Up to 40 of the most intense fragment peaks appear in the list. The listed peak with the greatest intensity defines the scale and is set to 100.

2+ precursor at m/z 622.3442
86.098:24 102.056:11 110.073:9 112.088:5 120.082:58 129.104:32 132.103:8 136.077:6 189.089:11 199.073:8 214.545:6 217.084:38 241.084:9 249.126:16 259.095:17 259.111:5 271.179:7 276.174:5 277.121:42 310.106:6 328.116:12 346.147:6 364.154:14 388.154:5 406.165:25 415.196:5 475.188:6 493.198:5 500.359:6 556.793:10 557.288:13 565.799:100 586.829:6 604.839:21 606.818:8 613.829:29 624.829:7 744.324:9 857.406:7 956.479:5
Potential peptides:
- REEEAELVRL [confident]
Modified residues: none | Elemental formula: C52H90N16O19 | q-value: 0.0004 | Protein's organism: Homo sapiens | Measured neutral mass: 1242.674 Da | Residues the ladder does not order: R1-E3, E4-E6
Labelled peaks: {"y_1+": 132.10, "y_4+": 500.36, "b_3+": 415.20, "b_6+": 744.32, "b_7+": 857.41, "b_8+": 956.48, "b_9++": 556.79, "y_2-NH3+": 271.18, "b_6-NH3++": 364.15, "precursor-NH3++": 613.83, "immonium L/I": 86.10, "immonium E": 102.06, "immonium R-NH3": 112.09, "b_9++ isotope": 557.29}

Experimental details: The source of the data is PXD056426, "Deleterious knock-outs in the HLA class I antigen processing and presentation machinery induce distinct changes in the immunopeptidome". The sample was taken from Homo sapiens. Undigested sample; no protease applied. These are HCD spectra acquired on Q Exactive HF.